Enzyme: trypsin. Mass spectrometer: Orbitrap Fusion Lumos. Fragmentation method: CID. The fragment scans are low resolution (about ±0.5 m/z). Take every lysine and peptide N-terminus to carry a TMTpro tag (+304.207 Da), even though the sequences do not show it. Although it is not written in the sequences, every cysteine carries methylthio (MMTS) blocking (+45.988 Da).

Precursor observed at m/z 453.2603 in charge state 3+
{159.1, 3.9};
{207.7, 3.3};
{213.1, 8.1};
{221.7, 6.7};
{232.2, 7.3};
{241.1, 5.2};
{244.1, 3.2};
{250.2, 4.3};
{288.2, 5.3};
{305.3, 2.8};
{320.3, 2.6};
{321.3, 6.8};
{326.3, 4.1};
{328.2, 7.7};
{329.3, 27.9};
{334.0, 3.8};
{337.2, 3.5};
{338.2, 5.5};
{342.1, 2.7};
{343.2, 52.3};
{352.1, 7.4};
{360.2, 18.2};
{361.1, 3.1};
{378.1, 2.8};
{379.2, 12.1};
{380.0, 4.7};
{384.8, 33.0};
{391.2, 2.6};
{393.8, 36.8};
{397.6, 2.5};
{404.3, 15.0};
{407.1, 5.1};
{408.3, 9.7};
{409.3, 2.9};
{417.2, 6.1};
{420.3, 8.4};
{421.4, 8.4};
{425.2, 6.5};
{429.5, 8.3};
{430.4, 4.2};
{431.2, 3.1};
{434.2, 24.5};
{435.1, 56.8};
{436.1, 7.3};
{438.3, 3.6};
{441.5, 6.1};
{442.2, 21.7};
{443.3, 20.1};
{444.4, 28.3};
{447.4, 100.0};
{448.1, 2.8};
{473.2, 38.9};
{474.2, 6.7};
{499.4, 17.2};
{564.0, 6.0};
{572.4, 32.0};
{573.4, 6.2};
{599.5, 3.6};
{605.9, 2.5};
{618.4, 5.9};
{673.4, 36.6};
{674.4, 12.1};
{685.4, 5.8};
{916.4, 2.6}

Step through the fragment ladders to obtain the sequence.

Precursor m/z = 453.2603, charge = 3+, neutral mass = 1356.759 Da.

From the C-terminus, the y series, with water plus one proton (19.018) as its origin:
y2 232.2: +213.2 = a gap that fits G + R, or N + V (order open)
y3 360.2: +128.0 = Q
y4 473.2: +113.0 = L/I
y5 572.4: +99.2 = V
y6 673.4: +101.0 = T
What remains between the final y ion and the whole peptide (MH+)? 684.4 = a stretch that the mass alone does not identify

b ions, from the N-terminus, starting at a proton (1.007):
b1 442.2: +441.2 = H with the terminal +304.21
b2 499.4: +57.2 = G
b3 685.4: +186.0 = W

Partial sequence: HGWTVLQ<213.2>. L = Leu or Ile.

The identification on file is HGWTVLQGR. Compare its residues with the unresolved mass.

213.2 Da is GR, whose residues add up to 213.123.
Its calculated mass is 1356.759 Da, and the precursor gives 1356.759.

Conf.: high
Marked peaks: [(159.1, "imm W"), (232.2, "y(2)"), (250.2, "b(2)++"), (337.2, "y(6)++"), (343.2, "b(3)++ or y(3)-NH3"), (360.2, "y(3)"), (361.1, "y(3) 13C"), (384.8, "b(4)-H2O++"), (393.8, "b(4)++"), (421.4, "y(7)-H2O++"), (434.2, "b(5)-H2O++"), (442.2, "b(1)"), (447.4, "prec-H2O+++"), (473.2, "y(4)"), (474.2, "y(4) 13C"), (499.4, "b(2)"), (564.0, "b(7)++"), (572.4, "y(5)"), (573.4, "y(5) 13C"), (673.4, "y(6)"), (674.4, "y(6) 13C"), (685.4, "b(3)")]